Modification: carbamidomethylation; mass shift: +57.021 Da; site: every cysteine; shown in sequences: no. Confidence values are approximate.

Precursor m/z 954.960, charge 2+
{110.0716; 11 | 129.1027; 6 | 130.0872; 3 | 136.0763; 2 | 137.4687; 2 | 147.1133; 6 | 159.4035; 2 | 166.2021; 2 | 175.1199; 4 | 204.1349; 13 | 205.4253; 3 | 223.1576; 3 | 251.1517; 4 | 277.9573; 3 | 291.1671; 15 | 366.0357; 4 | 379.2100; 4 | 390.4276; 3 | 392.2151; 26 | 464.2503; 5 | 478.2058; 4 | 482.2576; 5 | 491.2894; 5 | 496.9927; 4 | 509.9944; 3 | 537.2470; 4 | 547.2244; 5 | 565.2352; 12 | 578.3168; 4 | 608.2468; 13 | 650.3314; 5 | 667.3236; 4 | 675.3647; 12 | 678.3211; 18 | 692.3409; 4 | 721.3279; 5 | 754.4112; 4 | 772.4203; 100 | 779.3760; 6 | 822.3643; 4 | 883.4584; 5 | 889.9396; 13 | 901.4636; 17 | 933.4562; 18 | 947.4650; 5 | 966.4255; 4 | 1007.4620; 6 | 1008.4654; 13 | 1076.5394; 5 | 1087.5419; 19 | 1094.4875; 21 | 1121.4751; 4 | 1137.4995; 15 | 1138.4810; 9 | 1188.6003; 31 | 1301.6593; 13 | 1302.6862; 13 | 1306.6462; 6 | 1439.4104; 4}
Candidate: (carb)-SPDGAHLTWEPPSVTSGK, confident
Mods: carbamylation on the N-terminus
Molecular formula: C83H125N23O29
Intensity explained: 62%
Cleavages seen: 13 of 17
Protein's organism: Homo sapiens
Neutral mass: 1907.905 Da
Order not shown by the fragments: P2-H6
Assigned peaks:
110.0716	immonium H
129.1027	y1-H2O
130.0872	y1-NH3
147.1133	y1
204.1349	y2
223.1576	internal-HL-CO
251.1517	internal-HL
291.1671	y3
379.2100	internal-GAHL
392.2151	y4
478.2058	internal-PDGAH
491.2894	y5
578.3168	y6
608.2468	b6
675.3647	y7
721.3279	b7
754.4112	y8-H2O
772.4203	y8
883.4584	y9-H2O
889.9396	y17^2
901.4636	y9
1008.4654	b9
1087.5419	y10
1137.4995	b10
1188.6003	y11

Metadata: Sample: Homo sapiens. The sample: strain: HEK293T; material: cells; method: Q Exactive, data-dependent MS/MS. Proteolytic enzyme: trypsin. Fragmentation method: HCD.